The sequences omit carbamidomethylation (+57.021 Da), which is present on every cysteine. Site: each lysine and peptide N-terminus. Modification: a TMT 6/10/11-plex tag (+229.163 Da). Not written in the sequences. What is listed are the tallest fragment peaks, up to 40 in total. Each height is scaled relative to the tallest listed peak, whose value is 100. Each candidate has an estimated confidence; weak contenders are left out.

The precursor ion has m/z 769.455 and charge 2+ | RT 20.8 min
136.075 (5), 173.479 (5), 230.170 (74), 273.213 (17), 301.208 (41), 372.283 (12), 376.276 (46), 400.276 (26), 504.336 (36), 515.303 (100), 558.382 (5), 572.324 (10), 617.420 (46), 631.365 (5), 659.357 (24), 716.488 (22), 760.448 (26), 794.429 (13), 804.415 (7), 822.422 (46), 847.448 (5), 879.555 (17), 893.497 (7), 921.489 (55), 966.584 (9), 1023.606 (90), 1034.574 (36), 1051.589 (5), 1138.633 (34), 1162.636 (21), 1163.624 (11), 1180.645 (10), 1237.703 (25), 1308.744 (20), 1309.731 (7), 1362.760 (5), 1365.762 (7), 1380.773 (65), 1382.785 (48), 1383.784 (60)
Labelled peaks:
136.075 → imm(Y)
230.170 → tag ion
273.213 → a1+
301.208 → b1+
372.283 → a2+
376.276 → y1+
400.276 → b2+
504.336 → y2+
515.303 → b3+
572.324 → b4+
617.420 → y3+
631.365 → a5+
659.357 → b5+
716.488 → y4+
760.448 → p-H2O++
794.429 → a6+
804.415 → b6-H2O+
822.422 → b6+
879.555 → y5+
893.497 → a7+
921.489 → b7+
966.584 → y6+
1023.606 → y7+
1034.574 → b8+
1138.633 → y8+
1162.636 → b9+
1237.703 → y9+
Possible sequences: {"AVDGSYVLQK": 0.99}
Mods: only the fixed ones
Calculated monoisotopic mass: 1536.8917 Da
Explained intensity: 77%
Cleavages seen: 9 of 9
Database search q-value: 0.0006
Measured neutral mass: 1536.895 Da
Residues whose order the peaks leave open: none

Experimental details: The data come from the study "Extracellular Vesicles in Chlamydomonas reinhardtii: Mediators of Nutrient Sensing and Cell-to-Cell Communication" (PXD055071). Sample from Chlamydomonas reinhardtii. Conditions of this sample: material: extracellular vesicles from culture medium. Digestion enzyme: trypsin. Setup: Orbitrap Fusion, HCD.